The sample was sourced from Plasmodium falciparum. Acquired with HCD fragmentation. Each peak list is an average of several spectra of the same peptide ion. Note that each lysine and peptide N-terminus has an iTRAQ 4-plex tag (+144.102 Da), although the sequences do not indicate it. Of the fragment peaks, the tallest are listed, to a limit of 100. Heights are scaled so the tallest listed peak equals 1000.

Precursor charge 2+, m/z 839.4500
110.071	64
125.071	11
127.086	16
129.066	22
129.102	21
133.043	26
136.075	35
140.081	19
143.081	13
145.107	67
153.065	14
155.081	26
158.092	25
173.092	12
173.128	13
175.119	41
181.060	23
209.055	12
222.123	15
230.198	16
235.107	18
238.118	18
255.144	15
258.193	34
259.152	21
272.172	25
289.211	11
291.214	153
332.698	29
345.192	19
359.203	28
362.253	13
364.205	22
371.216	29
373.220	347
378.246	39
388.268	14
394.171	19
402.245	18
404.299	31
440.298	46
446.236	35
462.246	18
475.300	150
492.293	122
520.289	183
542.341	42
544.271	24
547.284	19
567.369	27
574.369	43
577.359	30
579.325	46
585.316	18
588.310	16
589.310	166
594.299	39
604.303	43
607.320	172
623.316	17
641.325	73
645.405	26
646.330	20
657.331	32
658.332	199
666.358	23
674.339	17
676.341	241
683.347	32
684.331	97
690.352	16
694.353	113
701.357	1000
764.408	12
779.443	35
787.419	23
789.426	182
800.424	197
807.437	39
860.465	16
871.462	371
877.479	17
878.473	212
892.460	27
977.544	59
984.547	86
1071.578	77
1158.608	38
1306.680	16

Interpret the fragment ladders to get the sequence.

Taking the precursor at m/z 839.4500 with its charge of 2+, we get a neutral mass of 1676.885 Da.

From the C-terminus, the y series, with water plus one proton (19.018) as its origin:
y1 175.119: +156.101 = R
y2 272.172: +97.053 = P
y3 359.203: +87.031 = S
y4 446.236: +87.033 = S
y5 547.284: +101.048 = T
y6 604.303: +57.019 = G
y7 701.357: +97.054 = P
y8 800.424: +99.067 = V
y9 871.462: +71.038 = A
y10 984.547: +113.085 = L/I
y11 1071.578: +87.031 = S
y12 1158.608: +87.030 = S
What is left from the last y ion to MH+: 519.28 = residues left unassigned

b ladder from the N-terminus, baseline proton = 1.007:
b1 258.193: +257.186 = L/I with the terminal +144.10
b2 373.220: +115.027 = D
b3 520.289: +147.069 = F
b4 607.320: +87.031 = S
b5 694.353: +87.033 = S
b6 807.437: +113.084 = L/I
b7 878.473: +71.036 = A
b8 977.544: +99.071 = V

Result: IDFSSIAVPGTSSPR, 1676.886 Da (calculated). The steps do not tell L from I, so the letters chosen there are not shown by the ladders.

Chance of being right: 99%
Marked peaks: 127.086: int. PG-CO | 145.107: tag ion | 155.081: int. PG | 158.092: y(1)-NH3 | 175.119: y(1) | 230.198: a(1) | 235.107: int. FS | 255.144: y(2)-NH3 | 258.193: b(1) | 272.172: y(2) | 359.203: y(3) | 373.220: b(2) | 446.236: y(4) | 492.293: a(3) | 520.289: b(3) | 547.284: y(5) | 579.325: a(4) | 589.310: b(4)-H2O | 604.303: y(6) | 607.320: b(4) | 666.358: a(5) | 676.341: b(5)-H2O | 683.347: y(7)-H2O | 684.331: y(7)-NH3 | 694.353: b(5) | 701.357: y(7) | 779.443: a(6) | 789.426: b(6)-H2O | 800.424: y(8) | 807.437: b(6) | 860.465: b(7)-H2O | 871.462: y(9) | 878.473: b(7) | 977.544: b(8) | 984.547: y(10) | 1071.578: y(11) | 1158.608: y(12)